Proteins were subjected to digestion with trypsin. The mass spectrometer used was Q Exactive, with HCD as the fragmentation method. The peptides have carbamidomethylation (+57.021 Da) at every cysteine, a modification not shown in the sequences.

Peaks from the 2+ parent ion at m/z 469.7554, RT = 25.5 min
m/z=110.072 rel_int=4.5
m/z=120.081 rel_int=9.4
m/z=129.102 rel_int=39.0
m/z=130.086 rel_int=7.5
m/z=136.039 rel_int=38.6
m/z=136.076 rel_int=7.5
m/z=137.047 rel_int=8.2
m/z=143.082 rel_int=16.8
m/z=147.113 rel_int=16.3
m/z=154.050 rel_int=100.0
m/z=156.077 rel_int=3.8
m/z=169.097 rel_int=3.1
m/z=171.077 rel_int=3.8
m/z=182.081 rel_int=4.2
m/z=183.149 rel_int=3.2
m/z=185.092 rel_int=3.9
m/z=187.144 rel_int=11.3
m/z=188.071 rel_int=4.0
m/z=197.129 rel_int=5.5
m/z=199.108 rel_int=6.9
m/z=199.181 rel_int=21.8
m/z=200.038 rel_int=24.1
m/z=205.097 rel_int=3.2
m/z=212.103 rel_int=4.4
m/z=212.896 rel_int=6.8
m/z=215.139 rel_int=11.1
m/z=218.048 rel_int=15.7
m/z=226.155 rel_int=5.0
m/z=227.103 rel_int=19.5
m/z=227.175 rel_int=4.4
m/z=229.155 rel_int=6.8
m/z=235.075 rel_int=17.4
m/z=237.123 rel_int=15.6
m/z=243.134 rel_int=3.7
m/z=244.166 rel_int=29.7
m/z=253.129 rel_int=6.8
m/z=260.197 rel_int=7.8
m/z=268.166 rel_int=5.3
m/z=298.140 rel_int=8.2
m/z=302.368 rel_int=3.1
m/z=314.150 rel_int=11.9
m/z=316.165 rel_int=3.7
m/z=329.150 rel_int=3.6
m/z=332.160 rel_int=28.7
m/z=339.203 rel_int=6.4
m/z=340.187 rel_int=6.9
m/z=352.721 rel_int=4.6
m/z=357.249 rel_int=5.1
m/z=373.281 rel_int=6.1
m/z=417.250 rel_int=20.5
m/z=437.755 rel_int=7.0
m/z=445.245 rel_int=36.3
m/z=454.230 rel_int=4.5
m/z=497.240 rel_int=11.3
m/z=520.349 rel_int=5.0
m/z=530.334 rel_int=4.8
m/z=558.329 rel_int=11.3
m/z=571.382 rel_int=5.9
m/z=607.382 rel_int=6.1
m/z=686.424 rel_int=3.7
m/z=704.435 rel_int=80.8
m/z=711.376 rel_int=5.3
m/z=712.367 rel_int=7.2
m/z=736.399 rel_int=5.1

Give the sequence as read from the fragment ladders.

Precursor m/z 469.7554 at 2+ works out to 937.496 Da neutral mass.

y-ion series, C-terminus onward, starting at 19.018 (water plus a proton):
y1 147.113: +128.095 = K
y2 260.197: +113.084 = L/I
y3 373.281: +113.084 = L/I
y4 520.349: +147.068 = F
y5 607.382: +87.033 = S
y6 704.435: +97.053 = P
Last y ion to MH+: 234.07 = a gap (could be M(+15.99) + S, in either order)

Result: <234.07>PSFLLK, incomplete where a mass is shown. L stands for leucine or isoleucine, which have the same mass.

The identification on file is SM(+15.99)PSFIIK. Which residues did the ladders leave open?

234.07: SM(+15.99), 234.067 by calculation
The peptide's calculated mass is 937.494 Da.

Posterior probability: 0.99
Assignments: 704.435 is y6, 129.102 is y1-H2O, 445.245 is int PSFI, 332.160 is int PSF, 235.075 is b2, 147.113 is y1, 314.150 is int PSF-H2O, 558.329 is int PSFII, 120.081 is immonium F, 260.197 is y2, 130.086 is y1-NH3, 437.755 is p-CH4SO 2+, 607.382 is y5, 373.281 is y3, 520.349 is y4, 352.721 is y6 2+, 171.077 is b2-CH4SO, 686.424 is y6-H2O